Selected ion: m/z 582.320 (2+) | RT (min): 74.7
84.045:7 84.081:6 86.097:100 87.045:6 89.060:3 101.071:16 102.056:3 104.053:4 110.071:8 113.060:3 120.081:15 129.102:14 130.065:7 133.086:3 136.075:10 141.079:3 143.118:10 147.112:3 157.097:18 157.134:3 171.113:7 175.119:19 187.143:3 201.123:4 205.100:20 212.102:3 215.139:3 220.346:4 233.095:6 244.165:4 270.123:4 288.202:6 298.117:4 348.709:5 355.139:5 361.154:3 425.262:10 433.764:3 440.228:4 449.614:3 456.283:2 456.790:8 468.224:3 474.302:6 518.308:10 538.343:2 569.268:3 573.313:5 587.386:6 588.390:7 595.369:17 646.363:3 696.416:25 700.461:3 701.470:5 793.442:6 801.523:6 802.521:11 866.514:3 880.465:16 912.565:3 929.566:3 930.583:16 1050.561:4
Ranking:
1. [Gln->pyro-Glu]-QWGLTGIHLR (high)
Molecular formula: C54H82N16O13
Calculated mass: 1162.6247 Da
Protein: Chromodomain-helicase-DNA-binding protein 1-like (CHD1L, Q86WJ1)
Protein positions: 38-47
Species: Homo sapiens
Observed mass: 1162.625 Da
Order not shown by the fragments: Q1-W2
Assigned peaks:
y1+: 175.119
y2+: 288.202
y3+: 425.262
y4+: 538.343
y5+: 595.369
y6+: 696.416
y6++: 348.709
y8+: 866.514
y8++: 433.764
b2+: 298.117
b3+: 355.139
b4+: 468.224
b5+: 569.268
a1+: 84.045
a2+: 270.123
a4+: 440.228
parent-H2O++: 573.313
int(GL-CO): 143.118
int(GL): 171.113
int(LT-CO): 187.143
int(LT): 215.139
imm L/I: 86.097
imm Q: 101.071
imm H: 110.071

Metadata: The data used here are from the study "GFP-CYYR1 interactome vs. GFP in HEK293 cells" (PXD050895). Taxon: Homo sapiens. Proteins were proteolysed with trypsin. Which instrument and fragmentation? Q Exactive HF-X and HCD.